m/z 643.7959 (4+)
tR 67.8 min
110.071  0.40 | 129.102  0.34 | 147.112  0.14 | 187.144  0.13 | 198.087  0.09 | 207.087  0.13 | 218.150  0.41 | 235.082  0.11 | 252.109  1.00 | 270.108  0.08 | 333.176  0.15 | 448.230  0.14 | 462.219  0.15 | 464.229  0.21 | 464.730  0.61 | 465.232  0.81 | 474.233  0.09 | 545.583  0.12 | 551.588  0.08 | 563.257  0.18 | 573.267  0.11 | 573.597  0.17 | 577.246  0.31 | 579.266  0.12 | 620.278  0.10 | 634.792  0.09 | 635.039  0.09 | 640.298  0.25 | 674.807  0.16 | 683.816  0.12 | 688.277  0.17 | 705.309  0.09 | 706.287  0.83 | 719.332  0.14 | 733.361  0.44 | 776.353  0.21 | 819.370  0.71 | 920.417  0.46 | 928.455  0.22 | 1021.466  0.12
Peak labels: 147.112 y(1) +K, 218.150 y(2) +A, 333.176 y(3) +D, 462.219 y(4) +E, 577.246 y(5) +D, 706.287 y(6) +E, 819.370 y(7) +I, 920.417 y(8) +T, 1021.466 y(9) +T, 252.109 b(2) +HN, 448.230 b(4) +PV, 563.257 b(5) +D, 620.278 b(6) +G, 733.361 b(7) +I, 640.298 b(12)^2, 683.816 b(13)^2 +S, 719.332 b(14)^2 +A, 776.353 b(15)^2 +N, 551.588 b(16)^3 +T, 129.102 y(1)-H2O, 688.277 y(6)-H2O, 235.082 b(2)-NH3, 674.807 b(13)-H2O^2, 110.071 immonium H
Leading candidate: HNPVDGIKESSDSANTTIEDEDAK
Estimated confidence: 99%
Modified residues: none | Calculated mass: 2571.1572 Da | Bonds covered: 17 of 23 | Protein: Calcium/calmodulin-dependent protein kinase type II subunit beta (CAMK2B, Q13554) | Protein's organism: Homo sapiens | Observed mass: 2571.154 Da | Specificity: one end was not made by the enzyme | Residues whose order the peaks leave open: H1-N2, P3-V4, K8-D12

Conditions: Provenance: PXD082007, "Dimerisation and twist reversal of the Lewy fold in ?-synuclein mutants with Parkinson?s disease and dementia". This one is from Homo sapiens. Recorded for this sample: material: brain; extract: sarkosyl-insoluble fraction; method: label-free LC-MS/MS, Q Exactive Plus. Cleaved with trypsin. Ions fragmented via HCD.